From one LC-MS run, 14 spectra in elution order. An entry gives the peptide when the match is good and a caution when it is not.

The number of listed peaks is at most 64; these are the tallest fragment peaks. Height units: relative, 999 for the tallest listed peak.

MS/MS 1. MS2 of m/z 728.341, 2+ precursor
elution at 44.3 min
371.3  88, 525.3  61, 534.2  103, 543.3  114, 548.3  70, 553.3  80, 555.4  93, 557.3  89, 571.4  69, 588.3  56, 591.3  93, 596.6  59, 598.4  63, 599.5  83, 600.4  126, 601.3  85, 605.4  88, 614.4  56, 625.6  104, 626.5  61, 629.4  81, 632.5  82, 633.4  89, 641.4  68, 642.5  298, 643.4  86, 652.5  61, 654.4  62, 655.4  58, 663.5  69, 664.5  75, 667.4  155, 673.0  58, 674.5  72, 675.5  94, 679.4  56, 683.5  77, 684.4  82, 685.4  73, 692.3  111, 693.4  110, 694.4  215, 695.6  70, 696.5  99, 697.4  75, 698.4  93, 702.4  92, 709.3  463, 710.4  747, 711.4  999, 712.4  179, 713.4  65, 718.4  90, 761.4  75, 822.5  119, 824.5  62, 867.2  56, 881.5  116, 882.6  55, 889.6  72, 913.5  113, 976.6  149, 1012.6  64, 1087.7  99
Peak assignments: b6-H2O (525.3) | b6 (543.3) | y5-H2O (555.4) | y11++ (557.3) | b7 (600.4) | y13++ (642.5) | y9 (913.5) | y10 (1012.6)
Best hit: GDP[+15.9949]GTVGP[+15.9949]P[+15.9949]GP[+15.9949]VGER
P(correct): 40%

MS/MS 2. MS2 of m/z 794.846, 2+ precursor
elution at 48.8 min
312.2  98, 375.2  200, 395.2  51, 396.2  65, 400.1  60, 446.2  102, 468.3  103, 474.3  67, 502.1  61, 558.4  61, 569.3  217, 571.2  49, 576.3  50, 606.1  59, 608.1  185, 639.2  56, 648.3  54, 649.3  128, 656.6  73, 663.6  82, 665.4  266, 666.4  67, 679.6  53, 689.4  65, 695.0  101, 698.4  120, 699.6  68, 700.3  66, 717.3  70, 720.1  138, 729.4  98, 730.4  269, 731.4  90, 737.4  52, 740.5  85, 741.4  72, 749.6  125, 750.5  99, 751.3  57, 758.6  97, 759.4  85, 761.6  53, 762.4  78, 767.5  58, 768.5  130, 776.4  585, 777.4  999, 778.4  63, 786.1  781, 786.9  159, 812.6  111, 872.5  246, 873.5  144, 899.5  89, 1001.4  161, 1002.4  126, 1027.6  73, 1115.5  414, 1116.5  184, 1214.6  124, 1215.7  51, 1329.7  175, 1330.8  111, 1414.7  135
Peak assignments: y2 (312.2) | b3 (375.2) | a4 (446.2) | y4 (468.3) | b4 (474.3) | y9++ (558.4) | y5 (569.3) | b5-NH3 (571.2) | y10++ (608.1) | y11++ (665.4) | y6 (698.4) | b6-NH3 (700.3) | b6 (717.3) | parent-H2O++ (786.1) | y7 (872.5) | y7 13C (873.5) | y8 (1001.4) | y9 (1115.5) | y9 13C (1116.5) | y10 (1214.6) | y10 13C (1215.7) | y11 (1329.7) | y11 13C (1330.8) | b12 (1414.7)
Best hit: C[+57.0215]VDVNEC[+71.0371]ETGVHR
P(correct): 75%

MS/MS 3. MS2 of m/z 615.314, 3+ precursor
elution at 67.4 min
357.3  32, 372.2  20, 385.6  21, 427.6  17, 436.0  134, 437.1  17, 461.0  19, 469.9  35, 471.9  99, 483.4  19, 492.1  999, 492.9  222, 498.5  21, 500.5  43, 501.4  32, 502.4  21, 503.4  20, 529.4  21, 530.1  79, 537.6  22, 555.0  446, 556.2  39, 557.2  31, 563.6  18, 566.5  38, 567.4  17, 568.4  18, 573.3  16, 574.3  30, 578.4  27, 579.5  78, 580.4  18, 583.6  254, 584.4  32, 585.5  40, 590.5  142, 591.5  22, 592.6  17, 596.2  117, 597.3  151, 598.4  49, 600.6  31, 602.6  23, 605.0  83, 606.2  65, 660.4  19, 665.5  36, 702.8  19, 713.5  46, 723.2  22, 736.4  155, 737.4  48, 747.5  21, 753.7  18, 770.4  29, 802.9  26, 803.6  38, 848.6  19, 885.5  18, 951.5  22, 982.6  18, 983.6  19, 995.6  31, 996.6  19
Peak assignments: y10++ (469.9) | y11++ (498.5) | y12++ (555.0) | b14++ (566.5) | y13++ or b7-H2O (590.5) | b8 (665.5) | y7 (713.5) | b9 (736.4) | b9 13C (737.4) | y8 (770.4) | y11 (995.6) | y11 13C (996.6)
Best hit: VGP[+15.9949]P[+15.9949]GPAGAP[+15.9949]GPAGPLGEP[+15.9949]GK
P(correct): 30%
Could also be: VGPP[+15.9949]GP[+15.9949]AGAP[+15.9949]GPAGPLGEP[+15.9949]GK (10%)
Too few site-determining ions to place the modification firmly.

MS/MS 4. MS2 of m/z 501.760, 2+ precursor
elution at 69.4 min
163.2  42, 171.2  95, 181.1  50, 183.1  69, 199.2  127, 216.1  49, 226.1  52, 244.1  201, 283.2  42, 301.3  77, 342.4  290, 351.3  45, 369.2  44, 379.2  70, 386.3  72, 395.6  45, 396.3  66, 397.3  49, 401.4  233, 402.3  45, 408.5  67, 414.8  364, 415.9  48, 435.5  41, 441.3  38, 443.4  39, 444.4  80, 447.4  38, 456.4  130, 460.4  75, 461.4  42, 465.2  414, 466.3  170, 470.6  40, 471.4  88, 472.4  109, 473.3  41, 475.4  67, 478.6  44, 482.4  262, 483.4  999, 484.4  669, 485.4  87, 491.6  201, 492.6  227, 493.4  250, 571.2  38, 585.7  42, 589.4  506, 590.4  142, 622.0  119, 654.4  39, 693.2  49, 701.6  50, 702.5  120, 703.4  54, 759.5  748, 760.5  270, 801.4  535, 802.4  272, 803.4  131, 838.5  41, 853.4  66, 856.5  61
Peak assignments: a2 (171.2) | b2-H2O (181.1) | b2 (199.2) | y6++ (401.4) | b4-H2O (475.4) | parent-H2O++ (491.6) | b4 (493.4) | y5 (654.4) | y6 (801.4) | y6 13C (802.4) | b7 (853.4)
Best hit: VVFM[+15.9949]SLC[+57.0215]K via the M+3 peak
P(correct): 60%

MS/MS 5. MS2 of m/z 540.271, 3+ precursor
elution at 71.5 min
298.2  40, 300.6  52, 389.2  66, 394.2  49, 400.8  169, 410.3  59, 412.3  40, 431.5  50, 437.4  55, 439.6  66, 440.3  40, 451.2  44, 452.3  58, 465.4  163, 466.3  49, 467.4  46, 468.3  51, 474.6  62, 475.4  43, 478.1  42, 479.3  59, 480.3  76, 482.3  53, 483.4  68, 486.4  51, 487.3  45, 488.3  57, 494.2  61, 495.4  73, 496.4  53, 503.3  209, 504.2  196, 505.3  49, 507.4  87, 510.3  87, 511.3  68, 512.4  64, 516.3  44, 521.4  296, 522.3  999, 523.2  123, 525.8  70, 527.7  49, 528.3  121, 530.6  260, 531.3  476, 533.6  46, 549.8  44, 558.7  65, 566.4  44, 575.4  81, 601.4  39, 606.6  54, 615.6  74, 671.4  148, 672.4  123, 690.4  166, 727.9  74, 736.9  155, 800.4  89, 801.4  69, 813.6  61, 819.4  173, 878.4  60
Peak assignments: y3 (389.2) | b7++ (400.8) | b8++ (465.4) | y4 (488.3) | b4 (503.3) | y9++ (510.3) | b9++ (522.3) | y5 (575.4) | b6 (671.4) | y6 (690.4) | b13++ (736.9) | b7 (800.4) | y7 (819.4)
Best hit: K[+14.0157]C[+57.0215]SLPAEEDSVLEK
P(correct): 85%
PTMs: methylation on K1 and carbamidomethylation on C2; Chemical formula: C68H115N17O26S

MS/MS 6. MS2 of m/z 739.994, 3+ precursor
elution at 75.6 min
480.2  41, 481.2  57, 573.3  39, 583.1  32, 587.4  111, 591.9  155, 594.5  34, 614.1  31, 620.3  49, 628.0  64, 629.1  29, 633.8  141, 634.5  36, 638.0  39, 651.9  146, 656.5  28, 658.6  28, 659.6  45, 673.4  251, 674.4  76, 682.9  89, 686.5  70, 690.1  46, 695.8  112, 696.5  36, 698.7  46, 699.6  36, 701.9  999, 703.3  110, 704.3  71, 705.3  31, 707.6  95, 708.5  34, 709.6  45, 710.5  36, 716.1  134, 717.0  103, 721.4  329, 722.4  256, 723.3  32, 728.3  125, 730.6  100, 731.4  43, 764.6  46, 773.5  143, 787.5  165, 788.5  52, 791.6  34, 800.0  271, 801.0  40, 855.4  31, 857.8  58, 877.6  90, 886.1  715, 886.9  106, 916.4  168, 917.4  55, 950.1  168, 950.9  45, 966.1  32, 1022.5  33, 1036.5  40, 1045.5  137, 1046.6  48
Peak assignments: b10++ (587.4) | y9++ (591.9) | b6 (620.3) | y15+++ (633.8) | b11++ (651.9) | y5 (673.4) | y5 13C (674.4) | y16+++ (682.9) | y17+++ (701.9) | b13++ (773.5) | y6 (787.5) | y6 13C (788.5) | y12++ (800.0) | y14++ (886.1) | y7 (916.4) | y7 13C (917.4) | y15++ (950.1) | b9 (1036.5) | y8 (1045.5) | y8 13C (1046.6)
Best hit: DGFKGDLC[+71.0371]EHEENPC[+57.0215]QLR
P(correct): 65%

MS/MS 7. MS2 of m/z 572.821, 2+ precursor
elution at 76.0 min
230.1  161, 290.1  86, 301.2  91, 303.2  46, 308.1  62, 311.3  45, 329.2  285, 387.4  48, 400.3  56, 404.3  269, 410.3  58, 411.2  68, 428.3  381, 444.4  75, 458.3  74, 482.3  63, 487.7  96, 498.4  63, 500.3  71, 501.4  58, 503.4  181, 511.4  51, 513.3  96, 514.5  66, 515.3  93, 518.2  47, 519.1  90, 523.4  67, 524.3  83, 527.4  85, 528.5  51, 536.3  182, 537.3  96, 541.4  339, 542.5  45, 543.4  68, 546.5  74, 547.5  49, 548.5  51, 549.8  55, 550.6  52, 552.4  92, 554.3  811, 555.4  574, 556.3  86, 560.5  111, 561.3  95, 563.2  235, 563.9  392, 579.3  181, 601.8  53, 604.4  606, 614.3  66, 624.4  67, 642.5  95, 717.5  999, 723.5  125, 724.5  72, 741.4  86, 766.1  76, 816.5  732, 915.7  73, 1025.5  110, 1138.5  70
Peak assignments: b2 (230.1) | a3 (301.2) | y2 (303.2) | b3-H2O (311.3) | b3 (329.2) | y3-NH3 (387.4) | y3 (404.3) | b4-H2O (410.3) | b4-NH3 (411.2) | b4 (428.3) | y8++ (458.3) | y4 (503.4) | a5 (513.3) | y9++ (515.3) | b5-H2O (523.4) | b5-NH3 (524.3) | b5 (541.4) | b5 13C (542.5) | parent-H2O++ (563.9) | y5 (604.4) | b6-H2O (624.4) | b6 (642.5) | y6 (717.5) | b7-H2O (723.5) | b7 (741.4) | y7 (816.5) | y8 (915.7)
Best hit: N[+0.9840]NVVITVTQR
P(correct): 60%
Could also be: NN[+0.9840]VVITVTQR (40%)
Too few site-determining ions to place the modification firmly.

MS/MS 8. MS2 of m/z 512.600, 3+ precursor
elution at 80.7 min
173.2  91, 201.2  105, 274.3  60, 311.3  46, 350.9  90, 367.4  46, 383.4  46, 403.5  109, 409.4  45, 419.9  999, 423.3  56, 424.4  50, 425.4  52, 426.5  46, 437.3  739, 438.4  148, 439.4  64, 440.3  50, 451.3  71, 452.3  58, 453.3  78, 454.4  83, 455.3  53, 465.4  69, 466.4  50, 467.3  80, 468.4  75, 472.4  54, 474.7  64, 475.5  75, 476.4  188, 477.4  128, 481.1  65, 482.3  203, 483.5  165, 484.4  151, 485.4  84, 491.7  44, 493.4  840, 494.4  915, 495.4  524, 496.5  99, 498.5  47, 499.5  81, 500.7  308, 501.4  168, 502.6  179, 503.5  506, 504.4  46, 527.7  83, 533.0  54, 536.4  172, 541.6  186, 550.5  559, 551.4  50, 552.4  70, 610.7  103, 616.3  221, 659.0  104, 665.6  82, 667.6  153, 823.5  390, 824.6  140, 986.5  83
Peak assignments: y2 (274.3) | b6++ (350.9) | y3 (437.3) | y3 13C (438.4) | b4-H2O (454.4) | b4 (472.4) | y9++ (533.0) | b10++ or y4 (550.5) | y10++ (610.7) | y11++ (667.6) | b9 (986.5)
Best hit: N[+0.9840]SLRVEGDNIYVR
P(correct): 85%
Could also be: NSLRVEGDN[+0.9840]IYVR (10%)
Too few site-determining ions to place the modification firmly.
PTMs: deamidation on N1; Chemical formula: C65H106N20O23

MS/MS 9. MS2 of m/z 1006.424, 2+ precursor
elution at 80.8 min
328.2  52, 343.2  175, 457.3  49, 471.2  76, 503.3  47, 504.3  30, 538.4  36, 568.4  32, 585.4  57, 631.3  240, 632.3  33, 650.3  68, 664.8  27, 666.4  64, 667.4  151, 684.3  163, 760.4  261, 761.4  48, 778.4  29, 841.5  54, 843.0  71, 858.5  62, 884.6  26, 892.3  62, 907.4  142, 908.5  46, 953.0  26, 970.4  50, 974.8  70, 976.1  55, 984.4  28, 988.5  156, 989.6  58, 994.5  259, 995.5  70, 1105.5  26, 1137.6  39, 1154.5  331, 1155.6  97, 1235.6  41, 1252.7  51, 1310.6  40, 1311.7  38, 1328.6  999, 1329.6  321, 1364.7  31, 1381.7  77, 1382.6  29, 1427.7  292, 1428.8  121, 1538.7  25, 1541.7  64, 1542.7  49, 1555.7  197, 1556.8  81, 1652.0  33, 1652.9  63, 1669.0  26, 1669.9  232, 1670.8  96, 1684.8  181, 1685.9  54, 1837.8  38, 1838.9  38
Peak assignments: b3 (328.2) | y3 (343.2) | b4 (457.3) | y4 (471.2) | b5-NH3 (568.4) | b5 (585.4) | y5 (631.3) | y5 13C (632.3) | y10++ (664.8) | b6-H2O (666.4) | b6-NH3 (667.4) | b6 (684.3) | y6 (760.4) | y6 13C (761.4) | y12++ (778.4) | b7-NH3 (841.5) | y13++ (843.0) | b7 (858.5) | y7 (907.4) | y7 13C (908.5) | y8 (994.5) | y8 13C (995.5) | b9 (1105.5) | y9-NH3 (1137.6) | y9 (1154.5) | y9 13C (1155.6) | b10-NH3 (1235.6) | b10 (1252.7) | y10-H2O (1310.6) | y10 (1328.6) | y10 13C (1329.6) | b11-NH3 (1364.7) | b11 (1381.7) | b11 13C (1382.6) | y11 (1427.7) | y11 13C (1428.8) | y12-NH3 (1538.7) | b12 (1541.7) | b12 13C (1542.7) | y12 (1555.7) | y12 13C (1556.8) | b13 (1669.9) | b13 13C (1670.8) | y13 (1684.8) | y13 13C (1685.9) | b15 (1837.8) | b15 13C (1838.9)
Best hit: NNVEQVC[+71.0371]C[+57.0215]SFEC[+57.0215]QPAR
P(correct): 90%
PTMs: propionamide on C7, carbamidomethylation on C8 and carbamidomethylation on C12; Chemical formula: C80H126N26O29S3

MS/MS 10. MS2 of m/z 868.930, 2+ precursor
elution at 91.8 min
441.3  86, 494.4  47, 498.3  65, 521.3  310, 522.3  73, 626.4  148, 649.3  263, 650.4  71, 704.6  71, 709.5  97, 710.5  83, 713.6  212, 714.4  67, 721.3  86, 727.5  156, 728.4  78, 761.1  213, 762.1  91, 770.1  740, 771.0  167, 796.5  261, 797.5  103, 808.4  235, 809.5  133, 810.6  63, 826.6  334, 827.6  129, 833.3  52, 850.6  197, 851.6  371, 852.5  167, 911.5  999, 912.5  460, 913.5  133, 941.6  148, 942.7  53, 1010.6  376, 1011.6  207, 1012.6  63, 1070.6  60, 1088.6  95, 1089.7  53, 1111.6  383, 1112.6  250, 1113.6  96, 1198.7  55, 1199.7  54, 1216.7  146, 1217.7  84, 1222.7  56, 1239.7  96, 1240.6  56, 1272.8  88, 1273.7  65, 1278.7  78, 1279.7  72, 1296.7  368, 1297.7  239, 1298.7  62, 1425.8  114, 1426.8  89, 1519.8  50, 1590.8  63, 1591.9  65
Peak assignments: b4 (441.3) | b5 (498.3) | y4 (521.3) | y4 13C (522.3) | b6 (626.4) | y5 (649.3) | y5 13C (650.4) | y12-H2O++ (704.6) | b7-H2O (709.5) | y12++ (713.6) | b7 (727.5) | b7 13C (728.4) | y13-H2O++ (761.1) | y13++ (770.1) | y6 (796.5) | y6 13C (797.5) | b8 (826.6) | b8 13C (827.6) | y7 (911.5) | y7 13C (912.5) | b9 (941.6) | b9 13C (942.7) | y8 (1010.6) | y8 13C (1011.6) | b10-H2O (1070.6) | b10 (1088.6) | b10 13C (1089.7) | y9 (1111.6) | y9 13C (1112.6) | b11-H2O (1198.7) | b11 (1216.7) | b11 13C (1217.7) | y10-NH3 (1222.7) | y10 (1239.7) | y10 13C (1240.6) | y11-H2O (1278.7) | y11 (1296.7) | y11 13C (1297.7) | y12 (1425.8) | y12 13C (1426.8) | b13 (1519.8) | b14 (1590.8) | b14 13C (1591.9)
Best hit: VVIEGQTVDFQC[+71.0371]EAK
P(correct): 75%

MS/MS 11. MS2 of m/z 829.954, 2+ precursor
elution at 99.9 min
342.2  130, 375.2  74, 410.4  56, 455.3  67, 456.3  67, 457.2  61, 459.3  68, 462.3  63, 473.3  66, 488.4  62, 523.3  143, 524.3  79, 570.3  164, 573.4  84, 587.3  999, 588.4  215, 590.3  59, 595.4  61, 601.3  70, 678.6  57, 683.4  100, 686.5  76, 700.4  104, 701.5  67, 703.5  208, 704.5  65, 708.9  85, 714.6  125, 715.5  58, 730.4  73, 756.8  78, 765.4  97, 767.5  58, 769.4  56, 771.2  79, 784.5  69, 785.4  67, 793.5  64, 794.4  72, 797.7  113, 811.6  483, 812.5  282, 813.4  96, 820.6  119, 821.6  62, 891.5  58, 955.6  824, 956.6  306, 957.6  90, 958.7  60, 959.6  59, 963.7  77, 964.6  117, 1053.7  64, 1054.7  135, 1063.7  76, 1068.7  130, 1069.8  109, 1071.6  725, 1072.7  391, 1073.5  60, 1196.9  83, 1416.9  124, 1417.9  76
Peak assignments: y3-H2O (375.2) | b4 (462.3) | y4-NH3 (473.3) | y5-NH3 (570.3) | b5-NH3 (573.4) | y5 (587.3) | y5 13C (588.4) | b5 (590.3) | y6-NH3 (683.4) | b6-NH3 (686.5) | y6 (700.4) | b6 (703.5) | b6 13C (704.5) | y13++ (708.9) | parent-H2O++ (820.6) | y9 (955.6) | y9 13C (956.6) | b10-H2O (1053.7) | b10-NH3 (1054.7) | y10 (1068.7) | y10 13C (1069.8) | b10 (1071.6) | b10 13C (1072.7) | y11 (1196.9) | y13 (1416.9) | y13 13C (1417.9)
Best hit: LQGYQLPSALPPVM[+15.9949]K via the M+1 peak
P(correct): 50%
Could also be: LQGYQLPSALP[+15.9949]PVMK via the M+1 peak (30%); LQGYQLPSALPP[+15.9949]VMK via the M+1 peak (15%)
Too few site-determining ions to place the modification firmly.

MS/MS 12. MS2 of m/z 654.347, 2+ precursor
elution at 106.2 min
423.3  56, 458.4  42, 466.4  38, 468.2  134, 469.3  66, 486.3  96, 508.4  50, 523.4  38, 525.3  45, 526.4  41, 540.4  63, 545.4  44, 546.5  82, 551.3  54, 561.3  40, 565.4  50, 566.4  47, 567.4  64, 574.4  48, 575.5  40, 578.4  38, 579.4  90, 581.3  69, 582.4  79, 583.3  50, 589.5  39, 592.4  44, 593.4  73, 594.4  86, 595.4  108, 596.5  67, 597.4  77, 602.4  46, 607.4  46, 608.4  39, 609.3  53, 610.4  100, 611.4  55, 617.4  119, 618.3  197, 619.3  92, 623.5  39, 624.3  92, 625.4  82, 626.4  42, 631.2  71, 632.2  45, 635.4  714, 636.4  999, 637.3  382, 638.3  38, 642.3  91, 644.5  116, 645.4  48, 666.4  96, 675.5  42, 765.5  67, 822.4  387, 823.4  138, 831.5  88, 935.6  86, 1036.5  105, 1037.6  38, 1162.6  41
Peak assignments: y3 (423.3) | b5-H2O (468.2) | b5 (486.3) | b6-H2O (525.3) | y4 (551.3) | b7-H2O (624.3) | b7 (642.3) | y5 (666.4) | y6 (765.5) | y7 (822.4) | y7 13C (823.4) | y8 (935.6) | y9 (1036.5) | y9 13C (1037.6)
Best hit: N[+0.9840]GVTLGVDQYLK
P(correct): 90%
PTMs: deamidation on N1; Chemical formula: C58H94N14O20

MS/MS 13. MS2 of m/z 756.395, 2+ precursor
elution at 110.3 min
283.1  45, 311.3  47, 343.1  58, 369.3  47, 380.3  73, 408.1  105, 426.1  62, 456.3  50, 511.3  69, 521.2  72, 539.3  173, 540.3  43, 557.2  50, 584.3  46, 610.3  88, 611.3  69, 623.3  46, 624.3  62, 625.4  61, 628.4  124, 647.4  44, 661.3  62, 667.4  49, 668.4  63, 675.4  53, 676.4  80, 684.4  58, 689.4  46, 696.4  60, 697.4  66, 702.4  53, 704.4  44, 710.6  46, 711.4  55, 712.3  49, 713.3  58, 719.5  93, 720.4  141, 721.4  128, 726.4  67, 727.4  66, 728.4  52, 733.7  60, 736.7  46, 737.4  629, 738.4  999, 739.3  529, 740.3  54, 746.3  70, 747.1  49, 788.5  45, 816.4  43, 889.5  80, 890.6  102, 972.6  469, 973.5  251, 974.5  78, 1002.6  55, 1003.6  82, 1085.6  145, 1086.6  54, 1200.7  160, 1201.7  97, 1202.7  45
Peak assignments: a4 (283.1) | b4 (311.3) | b5-H2O (408.1) | b5 (426.1) | a6 (511.3) | b6-H2O (521.2) | b6 (539.3) | b6 13C (540.3) | y5-H2O (557.2) | y6 (689.4) | y7 (788.5) | y9 (972.6) | y9 13C (973.5) | y10 (1085.6) | y10 13C (1086.6) | y11 (1200.7) | y11 13C (1201.7)
Best hit: GPGVDLPSVNLSMPK via the M+1 peak
P(correct): 30%

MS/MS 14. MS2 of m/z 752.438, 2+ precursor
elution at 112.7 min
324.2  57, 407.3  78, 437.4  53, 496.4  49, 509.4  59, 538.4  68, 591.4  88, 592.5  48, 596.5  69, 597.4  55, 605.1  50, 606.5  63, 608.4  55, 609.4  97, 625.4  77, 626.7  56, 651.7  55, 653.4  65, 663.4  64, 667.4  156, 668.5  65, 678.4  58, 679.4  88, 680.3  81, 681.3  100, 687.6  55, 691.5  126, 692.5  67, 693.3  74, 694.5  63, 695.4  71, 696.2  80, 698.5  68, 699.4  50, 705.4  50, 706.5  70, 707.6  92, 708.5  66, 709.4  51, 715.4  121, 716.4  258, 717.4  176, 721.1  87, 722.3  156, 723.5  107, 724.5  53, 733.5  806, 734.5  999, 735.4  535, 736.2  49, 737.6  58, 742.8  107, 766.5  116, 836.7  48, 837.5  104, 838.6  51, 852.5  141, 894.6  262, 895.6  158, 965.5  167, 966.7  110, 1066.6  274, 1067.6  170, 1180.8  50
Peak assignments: b3 (324.2) | b4 (437.4) | y5 (509.4) | b5 (538.4) | b6-H2O (591.4) | y6 (596.5) | b6 (609.4) | y7 (667.4) | y7 13C (668.5) | b8 (737.6) | y8 (766.5) | b9 (836.7) | y9 (837.5) | y9 13C (838.6) | y10 (894.6) | y10 13C (895.6) | y11 (965.5) | y11 13C (966.7) | y12 (1066.6) | y12 13C (1067.6) | b13-H2O (1180.8)
Best hit: LPLLTAGAVASGFSAK via the M+1 peak
P(correct): 99%
PTMs: none; Chemical formula: C69H115N17O20

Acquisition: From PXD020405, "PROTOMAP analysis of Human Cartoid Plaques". Species: Homo sapiens. Conditions of this sample: material: carotid atherosclerotic plaque tissue; clinical group: carotid atherosclerosis; method: SDS-PAGE in-gel tryptic digest, label-free LC-MS/MS; fraction: gel band 3. Proteins were proteolysed with trypsin. These are CID spectra. The fragment scans are low resolution (about ±0.5 m/z).